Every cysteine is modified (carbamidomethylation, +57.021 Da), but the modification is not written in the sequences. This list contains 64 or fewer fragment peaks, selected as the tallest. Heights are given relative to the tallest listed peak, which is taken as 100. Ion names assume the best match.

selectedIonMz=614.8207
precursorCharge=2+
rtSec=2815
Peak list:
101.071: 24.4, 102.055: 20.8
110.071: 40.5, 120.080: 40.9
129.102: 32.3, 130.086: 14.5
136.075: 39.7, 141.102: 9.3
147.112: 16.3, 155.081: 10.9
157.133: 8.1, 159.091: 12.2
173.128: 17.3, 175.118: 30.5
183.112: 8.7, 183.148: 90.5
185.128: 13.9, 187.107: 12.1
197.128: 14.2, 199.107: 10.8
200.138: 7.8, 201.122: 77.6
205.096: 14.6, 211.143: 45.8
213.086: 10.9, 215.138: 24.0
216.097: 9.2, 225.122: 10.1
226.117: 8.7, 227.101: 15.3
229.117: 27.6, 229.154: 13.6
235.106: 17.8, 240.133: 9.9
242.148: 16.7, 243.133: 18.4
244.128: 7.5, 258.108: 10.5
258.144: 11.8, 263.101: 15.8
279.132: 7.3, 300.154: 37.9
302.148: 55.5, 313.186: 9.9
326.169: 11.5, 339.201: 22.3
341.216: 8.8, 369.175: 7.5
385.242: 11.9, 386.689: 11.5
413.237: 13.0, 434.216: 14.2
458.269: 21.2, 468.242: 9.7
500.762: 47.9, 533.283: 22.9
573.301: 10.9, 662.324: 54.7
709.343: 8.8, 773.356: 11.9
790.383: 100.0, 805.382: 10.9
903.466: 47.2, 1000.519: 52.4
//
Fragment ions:
- 175.12: y1
- 434.22: y3
- 533.28: y4
- 662.32: y5
- 790.38: y6
- 903.47: y7
- 1000.52: y8
- 500.76: y8 2+
- 229.12: b2
- 326.17: b3
- 773.36: y6-NH3
- 386.69: y6-H2O 2+
- 201.12: a2
- 339.20: internal PLQ
- 468.24: internal PLQE
- 101.07: imm. Q
- 102.06: imm. E
Sequences that fit:
* DIPLQEVCVR: 0.99
Chemical formula: C52H89N15O17S
Error: -1.1 ppm
Residues whose order the peaks leave open: D1-I2, C8-V9

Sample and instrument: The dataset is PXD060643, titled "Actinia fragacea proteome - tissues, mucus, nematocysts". The analysed material came from Actinia fragacea. For digestion, trypsin was used. Precursors were fragmented using HCD; instrument: Q Exactive HF.